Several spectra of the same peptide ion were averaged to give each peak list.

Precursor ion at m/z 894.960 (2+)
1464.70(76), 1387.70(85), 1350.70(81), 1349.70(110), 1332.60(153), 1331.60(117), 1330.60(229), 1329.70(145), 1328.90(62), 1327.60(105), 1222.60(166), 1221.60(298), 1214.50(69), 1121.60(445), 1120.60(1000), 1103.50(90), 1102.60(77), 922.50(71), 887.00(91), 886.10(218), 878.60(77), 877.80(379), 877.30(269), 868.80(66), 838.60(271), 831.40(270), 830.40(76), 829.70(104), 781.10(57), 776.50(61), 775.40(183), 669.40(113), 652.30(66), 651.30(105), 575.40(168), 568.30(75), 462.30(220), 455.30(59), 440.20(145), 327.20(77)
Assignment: LPNDQTPTFSIISNNK 0.99
Modified residues: none; Theoretical neutral mass: 1787.9054 Da; Bonds covered: 9 of 15; Protein's organism: Schizosaccharomyces pombe; Stretches of unproven order: P2-N3, P7-T8, S10-I11, S13-K16
Ions assigned: [(1120.60, "y10"), (1121.60, "y10 M+1"), (1221.60, "y11"), (838.60, "y15++"), (462.30, "y4"), (886.10, "prec-H2O++"), (775.40, "y7"), (575.40, "y5"), (1222.60, "y11 M+1"), (1332.60, "y12-NH3"), (440.20, "b4"), (669.40, "b6"), (1349.70, "y12"), (1327.60, "b12"), (651.30, "b6-H2O"), (1103.50, "y10-NH3"), (1350.70, "y12 M+1"), (1102.60, "y10-H2O"), (1464.70, "y13"), (568.30, "b5"), (922.50, "y8"), (1214.50, "b11"), (776.50, "y7 M+1"), (781.10, "y14-H2O++")]

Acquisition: Material from Schizosaccharomyces pombe was analysed. For these spectra the fragmentation method was CID. Fragment tolerance: 0.5 m/z.